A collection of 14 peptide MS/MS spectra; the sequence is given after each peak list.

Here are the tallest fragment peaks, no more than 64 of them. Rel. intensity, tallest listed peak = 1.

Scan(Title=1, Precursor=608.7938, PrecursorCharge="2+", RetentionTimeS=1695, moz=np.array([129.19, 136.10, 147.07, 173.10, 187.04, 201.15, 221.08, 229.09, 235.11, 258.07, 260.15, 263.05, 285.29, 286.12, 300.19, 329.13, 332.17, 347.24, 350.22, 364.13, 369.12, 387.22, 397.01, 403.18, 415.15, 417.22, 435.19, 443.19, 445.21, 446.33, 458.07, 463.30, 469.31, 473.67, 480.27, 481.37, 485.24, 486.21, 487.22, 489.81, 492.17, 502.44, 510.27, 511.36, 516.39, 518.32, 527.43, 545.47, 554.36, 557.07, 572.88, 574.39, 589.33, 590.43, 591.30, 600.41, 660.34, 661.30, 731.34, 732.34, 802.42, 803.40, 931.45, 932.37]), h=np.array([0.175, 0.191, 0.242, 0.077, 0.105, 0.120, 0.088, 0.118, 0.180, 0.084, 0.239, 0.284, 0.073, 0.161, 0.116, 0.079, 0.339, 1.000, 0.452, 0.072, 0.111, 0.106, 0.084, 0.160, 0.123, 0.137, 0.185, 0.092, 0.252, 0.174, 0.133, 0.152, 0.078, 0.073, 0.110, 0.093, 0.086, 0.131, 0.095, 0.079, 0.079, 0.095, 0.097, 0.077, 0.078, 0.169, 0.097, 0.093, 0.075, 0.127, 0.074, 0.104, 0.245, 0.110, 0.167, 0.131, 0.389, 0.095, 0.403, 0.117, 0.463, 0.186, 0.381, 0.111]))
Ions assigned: 147.07 -> y1; 332.17 -> y3; 403.18 -> y4; 518.32 -> y5; 589.33 -> y6; 660.34 -> y7; 731.34 -> y8; 802.42 -> y9; 931.45 -> y10; 187.04 -> b2; 286.12 -> b3; 415.15 -> b4; 486.21 -> b5; 129.19 -> y1-H2O; 201.15 -> y2-NH3; 258.07 -> a3; 387.22 -> a4; 590.43 -> y6 iso1; 661.30 -> y7 iso1; 732.34 -> y8 iso1; 803.40 -> y9 iso1; 932.37 -> y10 iso1
Best hit: ADVEAAAADANAK [confident]
Mass error: -0.1 ppm
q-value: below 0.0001
Neutral mass: 1215.573 Da

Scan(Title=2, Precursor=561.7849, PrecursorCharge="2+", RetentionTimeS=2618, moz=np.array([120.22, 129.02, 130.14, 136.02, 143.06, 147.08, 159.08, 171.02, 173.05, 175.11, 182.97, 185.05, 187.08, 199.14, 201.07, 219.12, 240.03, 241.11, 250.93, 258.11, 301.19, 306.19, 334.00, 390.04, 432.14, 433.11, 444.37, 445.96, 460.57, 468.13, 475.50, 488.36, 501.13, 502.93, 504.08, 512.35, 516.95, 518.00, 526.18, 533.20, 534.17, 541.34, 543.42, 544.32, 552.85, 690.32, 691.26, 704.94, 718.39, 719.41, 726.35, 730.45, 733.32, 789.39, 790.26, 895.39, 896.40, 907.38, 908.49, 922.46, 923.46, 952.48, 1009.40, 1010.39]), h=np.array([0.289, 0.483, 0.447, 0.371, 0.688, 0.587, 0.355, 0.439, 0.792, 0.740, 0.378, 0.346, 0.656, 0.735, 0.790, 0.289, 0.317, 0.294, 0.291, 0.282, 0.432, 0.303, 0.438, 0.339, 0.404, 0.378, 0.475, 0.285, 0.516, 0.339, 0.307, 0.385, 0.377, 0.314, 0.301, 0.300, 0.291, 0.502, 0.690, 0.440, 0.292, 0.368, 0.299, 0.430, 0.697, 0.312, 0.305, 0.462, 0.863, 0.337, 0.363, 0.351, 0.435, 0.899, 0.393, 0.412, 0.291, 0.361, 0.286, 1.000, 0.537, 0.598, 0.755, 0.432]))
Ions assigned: 147.08 -> y1; 432.14 -> y4; 533.20 -> y5; 718.39 -> y7; 922.46 -> y9; 1009.40 -> y10; 201.07 -> b2; 258.11 -> b3; 173.05 -> a2; 552.85 -> precursor-H2O 2+; 120.22 -> Imm-F; 719.41 -> y7 iso1; 923.46 -> y9 iso1; 1010.39 -> y10 iso1
Best hit: LSGFGQTGPMK [confident]
Mass error: +1.2 ppm
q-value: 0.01
Neutral mass: 1121.555 Da

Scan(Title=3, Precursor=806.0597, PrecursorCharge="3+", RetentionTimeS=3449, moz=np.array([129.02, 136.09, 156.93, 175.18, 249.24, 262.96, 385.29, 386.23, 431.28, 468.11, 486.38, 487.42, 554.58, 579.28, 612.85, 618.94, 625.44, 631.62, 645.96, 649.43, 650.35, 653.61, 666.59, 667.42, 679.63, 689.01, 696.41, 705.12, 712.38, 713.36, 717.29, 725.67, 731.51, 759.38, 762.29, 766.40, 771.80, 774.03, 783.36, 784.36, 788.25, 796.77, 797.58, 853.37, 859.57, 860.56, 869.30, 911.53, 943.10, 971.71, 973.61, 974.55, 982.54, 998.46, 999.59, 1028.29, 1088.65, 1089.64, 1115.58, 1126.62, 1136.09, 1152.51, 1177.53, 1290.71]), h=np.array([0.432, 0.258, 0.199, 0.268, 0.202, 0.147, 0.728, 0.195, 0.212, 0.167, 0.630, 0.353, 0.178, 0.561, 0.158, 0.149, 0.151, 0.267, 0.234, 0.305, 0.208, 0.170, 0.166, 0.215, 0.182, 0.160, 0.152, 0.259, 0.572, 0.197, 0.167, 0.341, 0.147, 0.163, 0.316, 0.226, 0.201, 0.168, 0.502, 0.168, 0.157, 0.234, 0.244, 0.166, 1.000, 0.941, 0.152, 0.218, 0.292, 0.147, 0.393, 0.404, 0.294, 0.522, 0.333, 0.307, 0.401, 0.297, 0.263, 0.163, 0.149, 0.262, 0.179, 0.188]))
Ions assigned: 175.18 -> y1; 625.44 -> y5; 712.38 -> y6; 783.36 -> y7; 911.53 -> y8; 998.46 -> y9; 1126.62 -> y10; 943.10 -> y17 2+; 1028.29 -> y19 2+; 262.96 -> b2; 1177.53 -> b11; 1290.71 -> b12; 645.96 -> b12 2+; 853.37 -> b16 2+; 766.40 -> y7-NH3; 136.09 -> Imm-Y; 713.36 -> y6 iso1; 784.36 -> y7 iso1
Best hit: FDVGLSDKTDVLQSQASYDTAR [confident]
Mass error: +0.8 ppm
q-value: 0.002
Neutral mass: 2415.157 Da

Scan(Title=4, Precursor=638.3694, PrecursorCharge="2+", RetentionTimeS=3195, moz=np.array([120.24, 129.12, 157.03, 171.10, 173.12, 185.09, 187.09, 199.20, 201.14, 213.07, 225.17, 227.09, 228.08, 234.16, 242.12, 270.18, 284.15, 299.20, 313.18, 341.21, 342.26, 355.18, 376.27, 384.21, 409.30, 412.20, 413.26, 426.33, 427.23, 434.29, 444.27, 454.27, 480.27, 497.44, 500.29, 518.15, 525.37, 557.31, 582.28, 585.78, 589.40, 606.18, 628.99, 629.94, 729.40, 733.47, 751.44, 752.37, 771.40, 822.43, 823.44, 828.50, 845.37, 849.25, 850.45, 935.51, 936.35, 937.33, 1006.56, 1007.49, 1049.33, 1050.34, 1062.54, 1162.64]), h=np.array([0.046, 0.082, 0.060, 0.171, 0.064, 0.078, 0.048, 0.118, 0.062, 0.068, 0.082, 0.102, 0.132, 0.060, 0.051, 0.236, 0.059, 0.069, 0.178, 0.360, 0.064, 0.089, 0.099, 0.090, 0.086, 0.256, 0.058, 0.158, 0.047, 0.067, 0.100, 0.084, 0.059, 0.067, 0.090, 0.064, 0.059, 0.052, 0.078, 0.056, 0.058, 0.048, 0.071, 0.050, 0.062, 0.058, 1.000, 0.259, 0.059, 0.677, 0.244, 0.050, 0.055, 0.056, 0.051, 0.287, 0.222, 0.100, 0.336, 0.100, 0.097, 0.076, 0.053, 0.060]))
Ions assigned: 234.16 -> y2; 434.29 -> y4; 751.44 -> y7; 376.27 -> y7 2+; 822.43 -> y8; 412.20 -> y8 2+; 935.51 -> y9; 1006.56 -> y10; 1162.64 -> y12; 171.10 -> b2; 270.18 -> b3; 341.21 -> b4; 454.27 -> b5; 525.37 -> b6; 129.12 -> y1-H2O; 733.47 -> y7-H2O; 242.12 -> a3; 313.18 -> a4; 426.33 -> a5; 752.37 -> y7 iso1; 823.44 -> y8 iso1; 1007.49 -> y10 iso1
Best hit: LGVAIAPGYTVSK [confident]
Mass error: +0.6 ppm
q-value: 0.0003
Neutral mass: 1274.724 Da

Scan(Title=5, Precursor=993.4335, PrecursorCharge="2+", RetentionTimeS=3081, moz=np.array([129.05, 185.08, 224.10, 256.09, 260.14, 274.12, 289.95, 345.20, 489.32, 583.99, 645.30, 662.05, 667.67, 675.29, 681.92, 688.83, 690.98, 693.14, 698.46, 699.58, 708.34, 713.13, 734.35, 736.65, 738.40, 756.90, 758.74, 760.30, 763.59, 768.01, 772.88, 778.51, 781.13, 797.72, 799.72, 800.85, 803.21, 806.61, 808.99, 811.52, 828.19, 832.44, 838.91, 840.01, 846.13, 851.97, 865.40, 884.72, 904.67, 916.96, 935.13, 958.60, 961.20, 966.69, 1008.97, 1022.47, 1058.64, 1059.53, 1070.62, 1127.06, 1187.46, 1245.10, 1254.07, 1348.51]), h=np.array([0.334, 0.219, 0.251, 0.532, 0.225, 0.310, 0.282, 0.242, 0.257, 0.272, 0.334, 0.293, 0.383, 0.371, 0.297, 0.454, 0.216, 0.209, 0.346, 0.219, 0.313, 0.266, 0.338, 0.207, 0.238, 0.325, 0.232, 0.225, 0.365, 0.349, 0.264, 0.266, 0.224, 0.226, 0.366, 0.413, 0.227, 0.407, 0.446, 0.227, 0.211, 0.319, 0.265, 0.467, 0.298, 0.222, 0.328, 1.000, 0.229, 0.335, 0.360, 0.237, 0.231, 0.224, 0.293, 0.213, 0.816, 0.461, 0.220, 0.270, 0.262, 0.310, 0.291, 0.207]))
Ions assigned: 260.14 -> y2; 645.30 -> y5; 1058.64 -> y9; 1187.46 -> y10; 274.12 -> b3; 129.05 -> y1-H2O; 256.09 -> b3-H2O; 1059.53 -> y9 iso1
Best hit: DGTYTTC(cam)EPDSNAWQLK [probable]
Mass error: +2.6 ppm
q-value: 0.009
Neutral mass: 1984.852 Da

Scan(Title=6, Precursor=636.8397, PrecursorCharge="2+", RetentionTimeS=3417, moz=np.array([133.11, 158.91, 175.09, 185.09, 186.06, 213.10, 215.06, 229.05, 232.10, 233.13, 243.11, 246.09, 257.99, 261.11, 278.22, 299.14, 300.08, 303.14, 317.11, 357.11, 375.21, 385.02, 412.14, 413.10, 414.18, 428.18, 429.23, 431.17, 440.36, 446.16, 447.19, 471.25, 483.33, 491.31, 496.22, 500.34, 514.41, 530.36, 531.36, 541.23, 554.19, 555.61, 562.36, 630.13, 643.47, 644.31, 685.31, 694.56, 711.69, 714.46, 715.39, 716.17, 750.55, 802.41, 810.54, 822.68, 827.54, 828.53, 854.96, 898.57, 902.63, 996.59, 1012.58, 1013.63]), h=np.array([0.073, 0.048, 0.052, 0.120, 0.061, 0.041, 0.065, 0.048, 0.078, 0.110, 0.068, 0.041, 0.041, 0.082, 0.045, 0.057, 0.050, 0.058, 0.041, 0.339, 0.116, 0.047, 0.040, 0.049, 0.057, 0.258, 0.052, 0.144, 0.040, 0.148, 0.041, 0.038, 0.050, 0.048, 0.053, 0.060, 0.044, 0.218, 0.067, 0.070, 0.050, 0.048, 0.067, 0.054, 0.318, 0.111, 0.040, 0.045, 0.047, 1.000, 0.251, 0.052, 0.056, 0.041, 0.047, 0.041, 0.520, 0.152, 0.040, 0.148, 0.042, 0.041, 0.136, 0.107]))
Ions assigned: 175.09 -> y1; 232.10 -> y2; 303.14 -> y3; 431.17 -> y4; 530.36 -> y5; 643.47 -> y6; 714.46 -> y7; 827.54 -> y8; 898.57 -> y9; 1012.58 -> y10; 261.11 -> b2; 375.21 -> b3; 446.16 -> b4; 810.54 -> y8-NH3; 243.11 -> b2-H2O; 357.11 -> b3-H2O; 428.18 -> b4-H2O; 541.23 -> b5-H2O; 233.13 -> a2; 447.19 -> b4 iso1; 644.31 -> y6 iso1; 715.39 -> y7 iso1; 828.53 -> y8 iso1; 1013.63 -> y10 iso1
Best hit: EMNAIALVQAGR [confident]
Mass error: -0.6 ppm
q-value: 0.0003
Neutral mass: 1271.665 Da

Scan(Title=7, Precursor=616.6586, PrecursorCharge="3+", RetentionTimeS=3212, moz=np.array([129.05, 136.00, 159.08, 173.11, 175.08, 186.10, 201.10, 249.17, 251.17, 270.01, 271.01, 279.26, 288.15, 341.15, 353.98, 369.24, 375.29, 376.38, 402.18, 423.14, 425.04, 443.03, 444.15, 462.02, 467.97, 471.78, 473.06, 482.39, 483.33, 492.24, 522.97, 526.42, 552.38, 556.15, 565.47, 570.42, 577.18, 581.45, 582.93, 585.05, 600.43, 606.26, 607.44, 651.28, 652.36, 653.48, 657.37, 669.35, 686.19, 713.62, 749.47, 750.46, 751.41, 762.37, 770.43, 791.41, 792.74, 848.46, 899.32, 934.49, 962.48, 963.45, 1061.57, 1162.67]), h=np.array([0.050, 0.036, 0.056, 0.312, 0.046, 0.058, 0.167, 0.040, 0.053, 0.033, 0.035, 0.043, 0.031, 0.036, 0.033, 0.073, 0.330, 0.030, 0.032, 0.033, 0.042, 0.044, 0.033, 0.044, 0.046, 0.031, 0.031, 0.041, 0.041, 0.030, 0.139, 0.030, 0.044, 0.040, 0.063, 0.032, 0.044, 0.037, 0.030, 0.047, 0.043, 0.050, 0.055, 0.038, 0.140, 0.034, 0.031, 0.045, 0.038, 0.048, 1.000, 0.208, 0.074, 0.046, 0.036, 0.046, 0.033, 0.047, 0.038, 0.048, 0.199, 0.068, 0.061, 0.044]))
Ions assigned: 175.08 -> y1; 402.18 -> y3; 652.36 -> y5; 749.47 -> y6; 375.29 -> y6 2+; 848.46 -> y7; 962.48 -> y8; 1061.57 -> y9; 1162.67 -> y10; 201.10 -> b2; 288.15 -> b3; 369.24 -> b4-H2O; 483.33 -> b5-H2O; 669.35 -> b7-NH3; 173.11 -> a2; 136.00 -> Imm-Y; 653.48 -> y5 iso1; 750.46 -> y6 iso1; 963.45 -> y8 iso1
Best hit: SISVNGQTVNVPSYQVR [confident]
Mass error: +0.1 ppm
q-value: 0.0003
Neutral mass: 1846.954 Da

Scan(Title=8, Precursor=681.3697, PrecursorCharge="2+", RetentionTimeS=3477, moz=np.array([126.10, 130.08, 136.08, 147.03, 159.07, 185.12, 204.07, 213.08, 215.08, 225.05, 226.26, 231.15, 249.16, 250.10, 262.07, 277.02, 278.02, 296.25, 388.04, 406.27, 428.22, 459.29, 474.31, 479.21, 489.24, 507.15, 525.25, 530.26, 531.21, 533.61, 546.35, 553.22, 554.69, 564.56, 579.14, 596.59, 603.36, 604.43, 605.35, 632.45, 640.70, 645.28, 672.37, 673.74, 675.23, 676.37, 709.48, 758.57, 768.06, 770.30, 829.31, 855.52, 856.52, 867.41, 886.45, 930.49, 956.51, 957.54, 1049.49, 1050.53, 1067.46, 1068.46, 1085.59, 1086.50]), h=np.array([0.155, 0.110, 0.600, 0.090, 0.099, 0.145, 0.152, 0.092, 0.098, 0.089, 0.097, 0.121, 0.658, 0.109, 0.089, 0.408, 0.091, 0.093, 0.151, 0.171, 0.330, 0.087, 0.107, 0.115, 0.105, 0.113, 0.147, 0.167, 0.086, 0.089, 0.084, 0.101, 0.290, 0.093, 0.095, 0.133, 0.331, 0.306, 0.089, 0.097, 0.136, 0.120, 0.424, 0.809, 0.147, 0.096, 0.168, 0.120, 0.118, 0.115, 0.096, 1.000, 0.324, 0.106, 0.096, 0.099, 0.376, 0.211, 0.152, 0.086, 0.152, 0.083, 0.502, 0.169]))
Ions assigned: 147.03 -> y1; 459.29 -> y4; 530.26 -> y5; 645.28 -> y6; 758.57 -> y7; 855.52 -> y8; 428.22 -> y8 2+; 956.51 -> y9; 1085.59 -> y10; 277.02 -> b2; 406.27 -> b3; 507.15 -> b4; 130.08 -> y1-NH3; 489.24 -> b4-H2O; 249.16 -> a2; 388.04 -> y3 or b3-H2O; 672.37 -> precursor-H2O 2+; 856.52 -> y8 iso1; 957.54 -> y9 iso1; 1086.50 -> y10 iso1
Best hit: YLETPLDAAQLK [confident]
Mass error: +0.7 ppm
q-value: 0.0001
Neutral mass: 1360.725 Da

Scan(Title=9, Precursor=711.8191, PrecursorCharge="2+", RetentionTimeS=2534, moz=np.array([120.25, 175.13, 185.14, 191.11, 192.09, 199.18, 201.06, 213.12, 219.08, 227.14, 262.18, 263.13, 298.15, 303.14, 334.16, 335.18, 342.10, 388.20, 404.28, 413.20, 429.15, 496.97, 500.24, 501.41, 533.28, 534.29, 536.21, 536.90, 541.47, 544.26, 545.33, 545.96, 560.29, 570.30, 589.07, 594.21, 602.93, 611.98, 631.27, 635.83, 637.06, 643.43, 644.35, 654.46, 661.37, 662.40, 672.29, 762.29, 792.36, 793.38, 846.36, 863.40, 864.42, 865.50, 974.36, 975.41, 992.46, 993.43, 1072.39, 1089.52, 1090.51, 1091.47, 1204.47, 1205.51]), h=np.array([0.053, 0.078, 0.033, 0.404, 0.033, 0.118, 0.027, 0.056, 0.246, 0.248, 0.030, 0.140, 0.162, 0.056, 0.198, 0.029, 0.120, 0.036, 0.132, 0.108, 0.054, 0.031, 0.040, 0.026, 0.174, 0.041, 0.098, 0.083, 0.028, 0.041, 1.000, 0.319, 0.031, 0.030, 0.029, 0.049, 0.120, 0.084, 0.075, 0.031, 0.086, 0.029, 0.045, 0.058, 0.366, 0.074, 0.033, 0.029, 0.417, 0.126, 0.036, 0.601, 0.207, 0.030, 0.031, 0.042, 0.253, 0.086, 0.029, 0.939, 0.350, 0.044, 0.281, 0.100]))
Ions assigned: 175.13 -> y1; 303.14 -> y2; 404.28 -> y3; 533.28 -> y4; 661.37 -> y5; 792.36 -> y6; 863.40 -> y7; 992.46 -> y8; 496.97 -> y8 2+; 1089.52 -> y9; 545.33 -> y9 2+; 1204.47 -> y10; 602.93 -> y10 2+; 219.08 -> b2; 334.16 -> b3; 560.29 -> b5; 631.27 -> b6; 762.29 -> b7; 644.35 -> y5-NH3; 846.36 -> y7-NH3; 974.36 -> y8-H2O; 975.41 -> y8-NH3; 1072.39 -> y9-NH3; 536.21 -> y9-H2O 2+; 201.06 -> b2-H2O; 413.20 -> b4-H2O; 191.11 -> a2; 534.29 -> y4 iso1; 662.40 -> y5 iso1; 793.38 -> y6 iso1; 864.42 -> y7 iso1; 993.43 -> y8 iso1; 1090.51 -> y9 iso1; 1205.51 -> y10 iso1
Best hit: AFDPEAMQETQR [confident]
Mass error: -0.6 ppm
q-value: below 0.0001
Neutral mass: 1421.624 Da

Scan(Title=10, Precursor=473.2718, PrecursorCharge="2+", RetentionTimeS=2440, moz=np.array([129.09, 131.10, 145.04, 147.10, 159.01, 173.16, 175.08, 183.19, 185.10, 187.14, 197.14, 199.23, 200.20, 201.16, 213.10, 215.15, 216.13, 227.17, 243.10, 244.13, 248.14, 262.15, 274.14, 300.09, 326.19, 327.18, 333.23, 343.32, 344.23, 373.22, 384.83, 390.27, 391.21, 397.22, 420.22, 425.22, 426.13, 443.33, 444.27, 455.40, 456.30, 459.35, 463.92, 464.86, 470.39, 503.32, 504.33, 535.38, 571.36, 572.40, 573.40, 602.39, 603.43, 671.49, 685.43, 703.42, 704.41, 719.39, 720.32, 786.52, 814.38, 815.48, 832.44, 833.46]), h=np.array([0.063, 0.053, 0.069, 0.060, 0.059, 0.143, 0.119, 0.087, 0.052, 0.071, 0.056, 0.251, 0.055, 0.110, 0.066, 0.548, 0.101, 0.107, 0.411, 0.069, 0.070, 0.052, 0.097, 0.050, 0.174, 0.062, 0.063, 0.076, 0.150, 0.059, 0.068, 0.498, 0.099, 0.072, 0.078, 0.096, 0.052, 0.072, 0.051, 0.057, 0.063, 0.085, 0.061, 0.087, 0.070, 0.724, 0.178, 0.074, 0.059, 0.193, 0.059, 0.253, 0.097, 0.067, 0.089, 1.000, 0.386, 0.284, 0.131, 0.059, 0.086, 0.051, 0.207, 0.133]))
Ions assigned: 175.08 -> y1; 262.15 -> y2; 333.23 -> y3; 390.27 -> y4; 503.32 -> y5; 602.39 -> y6; 703.42 -> y7; 832.44 -> y8; 243.10 -> b2; 344.23 -> b3; 443.33 -> b4; 373.22 -> y4-NH3; 685.43 -> y7-H2O; 326.19 -> b3-H2O; 425.22 -> b4-H2O; 215.15 -> a2; 391.21 -> y4 iso1; 504.33 -> y5 iso1; 603.43 -> y6 iso1; 704.41 -> y7 iso1; 833.46 -> y8 iso1
Best hit: LETVLGASR [confident]
Mass error: -0.1 ppm
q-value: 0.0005
Neutral mass: 944.529 Da

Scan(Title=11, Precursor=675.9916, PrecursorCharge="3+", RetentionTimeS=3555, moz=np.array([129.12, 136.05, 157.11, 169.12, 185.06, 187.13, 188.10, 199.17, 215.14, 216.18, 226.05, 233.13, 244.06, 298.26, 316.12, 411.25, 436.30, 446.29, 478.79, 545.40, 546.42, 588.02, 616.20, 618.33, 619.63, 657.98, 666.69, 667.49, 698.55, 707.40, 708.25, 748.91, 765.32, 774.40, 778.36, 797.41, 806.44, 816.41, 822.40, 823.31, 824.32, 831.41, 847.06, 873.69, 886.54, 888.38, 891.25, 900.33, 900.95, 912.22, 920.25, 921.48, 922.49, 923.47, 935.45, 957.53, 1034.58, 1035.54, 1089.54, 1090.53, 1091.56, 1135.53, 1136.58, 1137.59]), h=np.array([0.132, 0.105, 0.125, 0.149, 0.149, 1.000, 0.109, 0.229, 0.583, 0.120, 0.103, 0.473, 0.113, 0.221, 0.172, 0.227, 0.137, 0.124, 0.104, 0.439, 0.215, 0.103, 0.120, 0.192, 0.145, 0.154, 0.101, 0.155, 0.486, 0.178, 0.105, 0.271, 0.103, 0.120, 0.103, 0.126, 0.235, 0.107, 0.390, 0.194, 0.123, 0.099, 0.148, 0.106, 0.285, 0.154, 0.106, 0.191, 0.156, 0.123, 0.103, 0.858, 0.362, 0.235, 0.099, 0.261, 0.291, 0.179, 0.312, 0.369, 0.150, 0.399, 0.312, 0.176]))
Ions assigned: 446.29 -> y4; 618.33 -> y6; 765.32 -> y7; 698.55 -> y12 2+; 778.36 -> y13 2+; 900.33 -> y15 2+; 157.11 -> y1-H2O; 199.17 -> a2; 316.12 -> y3-NH3 or b5 2+
Best hit: IIEDC(cam)PKEEFFGDISAR [probable]
Mass error: +0.8 ppm
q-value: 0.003
Neutral mass: 2024.953 Da

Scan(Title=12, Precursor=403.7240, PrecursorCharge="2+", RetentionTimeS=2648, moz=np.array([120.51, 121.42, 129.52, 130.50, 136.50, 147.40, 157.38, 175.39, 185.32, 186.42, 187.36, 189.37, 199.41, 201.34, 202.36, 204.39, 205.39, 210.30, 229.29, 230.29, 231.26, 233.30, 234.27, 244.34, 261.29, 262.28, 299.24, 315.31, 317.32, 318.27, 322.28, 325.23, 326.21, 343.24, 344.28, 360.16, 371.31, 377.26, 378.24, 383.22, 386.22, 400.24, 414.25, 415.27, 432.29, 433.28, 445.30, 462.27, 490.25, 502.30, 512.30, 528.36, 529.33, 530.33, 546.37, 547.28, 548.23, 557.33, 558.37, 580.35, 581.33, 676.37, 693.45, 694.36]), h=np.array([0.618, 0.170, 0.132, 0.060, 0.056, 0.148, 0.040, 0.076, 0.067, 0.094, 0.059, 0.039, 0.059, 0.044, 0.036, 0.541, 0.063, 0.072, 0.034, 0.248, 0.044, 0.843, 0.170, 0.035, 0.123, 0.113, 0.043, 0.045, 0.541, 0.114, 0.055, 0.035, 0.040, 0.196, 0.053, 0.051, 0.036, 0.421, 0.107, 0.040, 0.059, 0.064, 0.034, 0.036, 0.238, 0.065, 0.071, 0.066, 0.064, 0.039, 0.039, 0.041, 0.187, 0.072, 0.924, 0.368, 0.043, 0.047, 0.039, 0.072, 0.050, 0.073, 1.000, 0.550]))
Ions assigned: 147.40 -> y1; 204.39 -> y2; 317.32 -> y3; 432.29 -> y4; 546.37 -> y5; 693.45 -> y6; 261.29 -> b2; 490.25 -> b4; 415.27 -> y4-NH3; 528.36 -> y5-H2O; 529.33 -> y5-NH3; 233.30 -> a2; 433.28 -> y4 iso1; 530.33 -> y5-NH3 iso1; 547.28 -> y5 iso1; 694.36 -> y6 iso1
Best hit: LFNDLGK [probable]
Mass error: +0.1 ppm
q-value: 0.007
Neutral mass: 805.433 Da

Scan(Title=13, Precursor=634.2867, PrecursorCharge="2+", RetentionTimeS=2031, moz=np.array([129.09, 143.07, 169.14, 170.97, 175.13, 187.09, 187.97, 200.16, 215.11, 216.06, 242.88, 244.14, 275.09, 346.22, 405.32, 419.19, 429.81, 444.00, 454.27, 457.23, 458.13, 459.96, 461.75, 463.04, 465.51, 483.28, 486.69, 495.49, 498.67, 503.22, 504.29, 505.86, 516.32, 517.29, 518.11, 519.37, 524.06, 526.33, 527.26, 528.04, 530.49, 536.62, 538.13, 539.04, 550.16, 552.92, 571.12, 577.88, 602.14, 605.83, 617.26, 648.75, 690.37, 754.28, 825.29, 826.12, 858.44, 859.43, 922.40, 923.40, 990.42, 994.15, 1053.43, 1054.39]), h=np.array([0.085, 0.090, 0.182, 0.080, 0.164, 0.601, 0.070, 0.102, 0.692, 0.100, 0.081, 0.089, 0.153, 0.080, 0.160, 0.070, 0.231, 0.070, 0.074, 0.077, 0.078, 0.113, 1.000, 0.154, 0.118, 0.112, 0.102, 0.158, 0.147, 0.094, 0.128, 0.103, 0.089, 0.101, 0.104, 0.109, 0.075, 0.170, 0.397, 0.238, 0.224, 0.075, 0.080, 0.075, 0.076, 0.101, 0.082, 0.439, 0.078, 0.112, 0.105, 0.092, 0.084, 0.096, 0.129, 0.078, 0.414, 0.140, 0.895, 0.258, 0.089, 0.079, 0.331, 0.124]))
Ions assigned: 175.13 -> y1; 405.32 -> y3; 754.28 -> y6; 825.29 -> y7; 922.40 -> y8; 461.75 -> y8 2+; 1053.43 -> y9; 527.26 -> y9 2+; 215.11 -> b2; 346.22 -> b3; 503.22 -> y4-NH3; 187.09 -> a2; 826.12 -> y7 iso1; 923.40 -> y8 iso1; 1054.39 -> y9 iso1
Best hit: TIMPAM(ox)SDTER [probable]
Mass error: +0.3 ppm
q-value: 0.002
Neutral mass: 1266.559 Da

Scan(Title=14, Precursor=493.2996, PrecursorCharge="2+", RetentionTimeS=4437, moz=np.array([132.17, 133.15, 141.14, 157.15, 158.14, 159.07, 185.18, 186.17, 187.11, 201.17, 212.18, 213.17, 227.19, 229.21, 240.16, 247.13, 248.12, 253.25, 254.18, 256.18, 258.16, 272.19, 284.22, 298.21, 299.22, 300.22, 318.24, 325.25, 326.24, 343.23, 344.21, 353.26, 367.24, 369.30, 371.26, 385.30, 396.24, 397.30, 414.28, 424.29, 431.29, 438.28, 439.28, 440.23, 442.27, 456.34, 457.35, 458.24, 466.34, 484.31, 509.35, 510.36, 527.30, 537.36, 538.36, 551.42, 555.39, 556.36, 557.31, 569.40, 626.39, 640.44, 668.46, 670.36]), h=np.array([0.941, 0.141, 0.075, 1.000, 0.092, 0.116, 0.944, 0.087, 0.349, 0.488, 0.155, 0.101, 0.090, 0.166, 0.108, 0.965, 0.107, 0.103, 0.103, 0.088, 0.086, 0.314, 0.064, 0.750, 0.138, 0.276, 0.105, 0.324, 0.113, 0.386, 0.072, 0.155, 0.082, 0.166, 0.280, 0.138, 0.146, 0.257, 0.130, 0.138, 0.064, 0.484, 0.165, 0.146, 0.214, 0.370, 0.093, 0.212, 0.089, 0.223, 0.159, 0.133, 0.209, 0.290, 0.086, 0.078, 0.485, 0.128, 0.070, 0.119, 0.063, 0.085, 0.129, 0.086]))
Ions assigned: 132.17 -> y1; 247.13 -> y2; 318.24 -> y3; 431.29 -> y4; 185.18 -> b2; 298.21 -> b3; 397.30 -> b4; 555.39 -> b6; 668.46 -> b7; 670.36 -> y7-H2O; 466.34 -> b5-H2O; 537.36 -> b6-H2O; 157.15 -> a2; 369.30 -> a4; 538.36 -> b6-H2O iso1; 556.36 -> b6 iso1
Best hit: AILVSALADI [confident]
Mass error: -0.9 ppm
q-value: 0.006
Neutral mass: 984.585 Da

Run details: Peptides were generated by digestion with trypsin. Data were collected with HCD fragmentation on Orbitrap Fusion. Fragment masses are of low resolution, good to about 0.5 m/z.